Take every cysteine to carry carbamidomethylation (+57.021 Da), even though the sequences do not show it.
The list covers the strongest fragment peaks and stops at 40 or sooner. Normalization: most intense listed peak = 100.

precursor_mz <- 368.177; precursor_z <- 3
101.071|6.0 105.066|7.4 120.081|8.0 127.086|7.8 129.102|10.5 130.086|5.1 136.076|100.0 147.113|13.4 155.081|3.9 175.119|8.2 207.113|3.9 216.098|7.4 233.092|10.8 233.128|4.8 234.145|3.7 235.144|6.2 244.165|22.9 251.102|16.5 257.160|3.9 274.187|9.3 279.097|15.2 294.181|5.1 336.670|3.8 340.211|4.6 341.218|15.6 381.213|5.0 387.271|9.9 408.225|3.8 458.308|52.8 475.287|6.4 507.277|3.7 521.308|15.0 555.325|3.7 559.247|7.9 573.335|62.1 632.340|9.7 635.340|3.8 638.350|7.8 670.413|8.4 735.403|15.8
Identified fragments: 136.076: Imm-Y | 147.113: y1+ | 129.102: y1-H2O+ | 120.081: Imm-F | 559.247: b5+ | 130.086: y1-NH3+ | 381.213: y3+ | 234.145: y2+
Best match: GRTEDYFSK [secure, 99%]
Modified residues: none | Calculated monoisotopic mass: 1101.5091 Da | Intensity explained: 30% | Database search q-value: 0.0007 | Measured neutral mass: 1101.509 Da

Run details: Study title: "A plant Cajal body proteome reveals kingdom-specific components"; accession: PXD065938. The sample was prepared from Nicotiana benthamiana. Enzymatic digestion was performed using trypsin. Fragment m/z values are singly charged equivalents where a charge could be assigned, and as recorded otherwise.